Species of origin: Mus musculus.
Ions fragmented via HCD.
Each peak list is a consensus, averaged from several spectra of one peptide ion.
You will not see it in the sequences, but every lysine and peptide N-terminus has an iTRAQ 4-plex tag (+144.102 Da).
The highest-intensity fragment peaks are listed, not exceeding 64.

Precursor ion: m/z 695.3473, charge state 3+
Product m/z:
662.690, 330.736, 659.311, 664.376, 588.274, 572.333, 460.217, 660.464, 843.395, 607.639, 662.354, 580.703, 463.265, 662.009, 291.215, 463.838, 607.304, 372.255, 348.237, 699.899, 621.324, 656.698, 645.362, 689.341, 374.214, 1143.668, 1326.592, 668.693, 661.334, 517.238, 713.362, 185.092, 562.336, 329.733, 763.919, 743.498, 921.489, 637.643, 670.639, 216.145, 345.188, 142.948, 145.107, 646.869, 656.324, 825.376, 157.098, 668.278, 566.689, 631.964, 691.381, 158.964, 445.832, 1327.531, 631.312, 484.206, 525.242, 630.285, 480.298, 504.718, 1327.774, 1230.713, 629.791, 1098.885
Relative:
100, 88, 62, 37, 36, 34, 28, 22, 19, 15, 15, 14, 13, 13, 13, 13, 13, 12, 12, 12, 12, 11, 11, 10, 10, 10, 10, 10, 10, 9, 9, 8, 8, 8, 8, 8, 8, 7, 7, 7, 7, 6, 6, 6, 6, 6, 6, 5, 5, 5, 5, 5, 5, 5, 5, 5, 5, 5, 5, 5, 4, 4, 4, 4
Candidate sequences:
  AEDGAAPSPSSET(+79.97)PKK	98%
PTMs: phosphorylation on T13
Calculated mass: 2083.0200 Da
Marked peaks:
  662.690 precursor-H3PO4 3+
  330.736 y3 2+
  659.311 b6
  664.376 y10-H3PO4 2+
  588.274 b5
  572.333 y8-H3PO4 2+
  460.217 b3
  660.464 y3
  843.395 b8
  291.215 y1
  372.255 y4-H3PO4 2+
  699.899 y11-H3PO4 2+
  621.324 y8 2+
  689.341 precursor-H2O 3+
  1143.668 y8-H3PO4
  1326.592 b13-H3PO4
  517.238 b4
  713.362 y10 2+
  185.092 PS internal
  763.919 y13-H3PO4 2+
  743.498 y4-H3PO4
  216.145 b1
  345.188 b2
  145.107 tag ion
  656.324 y9-NH3 2+
  825.376 b8-H2O
  157.098 PS-CO internal
  631.312 a6